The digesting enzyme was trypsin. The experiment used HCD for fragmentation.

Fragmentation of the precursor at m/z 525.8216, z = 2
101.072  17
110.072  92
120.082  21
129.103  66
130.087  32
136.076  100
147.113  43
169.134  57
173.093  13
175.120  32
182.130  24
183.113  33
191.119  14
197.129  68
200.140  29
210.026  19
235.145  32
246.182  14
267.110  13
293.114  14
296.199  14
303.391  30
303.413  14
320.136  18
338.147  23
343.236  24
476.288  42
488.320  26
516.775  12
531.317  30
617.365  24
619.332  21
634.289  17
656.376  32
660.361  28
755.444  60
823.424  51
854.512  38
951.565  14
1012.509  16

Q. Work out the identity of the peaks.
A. 110.072 = H immonium | 129.103 = y1-H2O+ | 130.087 = y1-NH3+ | 147.113 = y1+ | 169.134 = a2+ | 197.129 = b2+ | 246.182 = y2+ | 296.199 = b3+ | 476.288 = y9++ | 656.376 = y6+ | 755.444 = y7+ | 854.512 = y8+ | 951.565 = y9+

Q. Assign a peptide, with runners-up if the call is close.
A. VPVVSHSVVK 99%
Probable second peptide in the scan: QVYETSPVK (2+, m/z 525.78): 343.236 = y3+ | 531.317 = y5+ | 660.361 = y6+ | 823.424 = y7+